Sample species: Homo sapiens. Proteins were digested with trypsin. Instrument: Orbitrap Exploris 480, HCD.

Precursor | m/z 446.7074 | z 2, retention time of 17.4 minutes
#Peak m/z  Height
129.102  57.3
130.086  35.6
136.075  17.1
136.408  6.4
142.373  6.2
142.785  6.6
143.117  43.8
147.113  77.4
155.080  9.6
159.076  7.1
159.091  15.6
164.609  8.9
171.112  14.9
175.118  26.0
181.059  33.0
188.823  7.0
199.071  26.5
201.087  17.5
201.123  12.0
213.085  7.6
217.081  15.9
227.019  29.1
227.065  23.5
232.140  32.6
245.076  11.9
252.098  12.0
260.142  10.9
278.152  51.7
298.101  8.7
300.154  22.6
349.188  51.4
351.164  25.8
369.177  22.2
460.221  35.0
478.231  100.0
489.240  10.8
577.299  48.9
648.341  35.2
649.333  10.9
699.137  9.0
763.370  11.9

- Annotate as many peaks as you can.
  147.113 -> y1, 278.152 -> y2, 349.188 -> y3, 478.231 -> y4, 577.299 -> y5, 648.341 -> y6, 763.370 -> y7, 245.076 -> b2, 129.102 -> y1-18, 130.086 -> y1-17, 260.142 -> y2-18, 460.221 -> y4-18, 227.065 -> b2-18, 298.101 -> b3-18, 217.081 -> a2, 143.117 -> internal-AV-28, 171.112 -> internal-AV, 201.087 -> internal-EA, 300.154 -> internal-AVE

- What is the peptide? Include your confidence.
  EDAVEAMK (firm, 99%)

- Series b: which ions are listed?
  b2.